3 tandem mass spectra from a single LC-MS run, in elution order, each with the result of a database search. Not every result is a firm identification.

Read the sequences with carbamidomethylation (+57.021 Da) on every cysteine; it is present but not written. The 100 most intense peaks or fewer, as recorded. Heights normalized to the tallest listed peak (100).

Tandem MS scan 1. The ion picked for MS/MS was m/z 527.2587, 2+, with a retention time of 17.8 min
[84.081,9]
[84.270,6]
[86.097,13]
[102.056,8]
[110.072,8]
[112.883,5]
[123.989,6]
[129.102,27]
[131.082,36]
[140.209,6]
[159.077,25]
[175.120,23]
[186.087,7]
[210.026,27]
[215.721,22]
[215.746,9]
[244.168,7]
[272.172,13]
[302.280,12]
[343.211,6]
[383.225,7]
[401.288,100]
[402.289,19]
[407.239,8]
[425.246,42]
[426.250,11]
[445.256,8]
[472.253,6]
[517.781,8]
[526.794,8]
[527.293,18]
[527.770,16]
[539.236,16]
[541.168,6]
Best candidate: unknown

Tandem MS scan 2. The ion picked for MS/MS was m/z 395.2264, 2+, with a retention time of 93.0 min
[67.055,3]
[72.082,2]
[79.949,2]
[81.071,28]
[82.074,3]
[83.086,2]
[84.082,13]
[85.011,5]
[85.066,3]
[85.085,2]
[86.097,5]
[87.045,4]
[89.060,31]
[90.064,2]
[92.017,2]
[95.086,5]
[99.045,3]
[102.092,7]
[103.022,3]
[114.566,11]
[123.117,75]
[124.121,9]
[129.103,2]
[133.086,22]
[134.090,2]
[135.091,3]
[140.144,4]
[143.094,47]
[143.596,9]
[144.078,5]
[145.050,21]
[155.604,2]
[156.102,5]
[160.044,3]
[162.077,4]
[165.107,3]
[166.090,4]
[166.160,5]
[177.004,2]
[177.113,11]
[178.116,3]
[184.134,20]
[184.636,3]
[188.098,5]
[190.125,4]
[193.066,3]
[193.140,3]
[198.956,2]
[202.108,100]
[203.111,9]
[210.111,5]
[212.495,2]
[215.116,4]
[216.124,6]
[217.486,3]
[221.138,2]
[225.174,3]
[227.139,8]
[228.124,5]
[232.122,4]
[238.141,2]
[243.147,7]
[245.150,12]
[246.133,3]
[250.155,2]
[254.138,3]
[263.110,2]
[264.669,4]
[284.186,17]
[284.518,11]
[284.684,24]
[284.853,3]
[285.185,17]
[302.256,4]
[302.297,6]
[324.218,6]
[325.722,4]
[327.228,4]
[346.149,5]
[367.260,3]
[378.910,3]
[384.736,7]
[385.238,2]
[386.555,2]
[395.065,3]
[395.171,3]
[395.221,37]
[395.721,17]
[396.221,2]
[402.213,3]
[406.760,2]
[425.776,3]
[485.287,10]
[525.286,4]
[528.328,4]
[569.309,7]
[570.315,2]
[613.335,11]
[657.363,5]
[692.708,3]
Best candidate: unidentified

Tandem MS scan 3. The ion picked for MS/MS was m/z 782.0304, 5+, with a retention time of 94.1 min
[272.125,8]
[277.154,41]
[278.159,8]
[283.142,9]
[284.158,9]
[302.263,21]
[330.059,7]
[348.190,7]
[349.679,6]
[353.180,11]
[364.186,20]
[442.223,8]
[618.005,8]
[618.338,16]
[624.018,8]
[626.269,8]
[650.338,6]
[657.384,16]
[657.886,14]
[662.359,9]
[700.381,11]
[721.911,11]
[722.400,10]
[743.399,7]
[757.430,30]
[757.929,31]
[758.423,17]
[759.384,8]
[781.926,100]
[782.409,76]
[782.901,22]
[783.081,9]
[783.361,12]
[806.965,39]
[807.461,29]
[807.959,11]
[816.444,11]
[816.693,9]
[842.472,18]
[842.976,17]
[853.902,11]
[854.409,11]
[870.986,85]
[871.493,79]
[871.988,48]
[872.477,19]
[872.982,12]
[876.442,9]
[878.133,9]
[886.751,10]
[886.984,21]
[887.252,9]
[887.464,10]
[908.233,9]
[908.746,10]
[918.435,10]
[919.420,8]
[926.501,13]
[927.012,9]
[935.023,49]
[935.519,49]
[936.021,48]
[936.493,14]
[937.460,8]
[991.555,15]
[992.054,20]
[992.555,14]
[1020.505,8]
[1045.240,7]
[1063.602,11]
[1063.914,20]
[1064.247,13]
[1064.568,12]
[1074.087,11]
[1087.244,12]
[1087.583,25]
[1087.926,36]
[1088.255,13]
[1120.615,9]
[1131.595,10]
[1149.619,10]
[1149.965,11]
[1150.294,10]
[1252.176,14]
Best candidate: YLSPSVAGFLLQKELDYLQGAVAEPKRPFAAVVGGSK (fairly confident)
Cleavages seen: 13 of 36
Annotation: internal SPS 272.125 | b2 277.154 | b2 13C 278.159 | internal PSV 284.158 | y4 348.190 | b3 364.186 | y13^2 657.384 | y13^2 13C 657.886 | y14^2 721.911 | y15^2 757.430 | y15^2 13C 757.929 | y16^2 806.965 | y16^2 13C 807.461 | y16^2 13C2 807.959 | y17^2 842.472 | y17^2 13C 842.976 | y18^2 870.986 | y18^2 13C 871.493 | y18^2 13C2 871.988 | b16-H2O^2 872.477 | b16-H2O^2 13C 872.982 | y19-NH3^2 926.501 | y19^2 935.023 | y19^2 13C 935.519 | y19^2 13C2 936.021 | y20^2 991.555 | y20^2 13C 992.054 | y20^2 13C2 992.555 | y30^3 1063.602 | y21-NH3^2 1064.568 | y31^3 1087.244 | y31^3 13C 1087.583 | y31^3 13C2 1087.926 | y31^3 13C3 1088.255

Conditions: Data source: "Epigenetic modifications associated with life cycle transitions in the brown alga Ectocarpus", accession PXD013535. Material from Ectocarpus siliculosus was analysed. Protein cleavage by trypsin. Acquisition details: instrument Q Exactive HF-X, fragmentation HCD.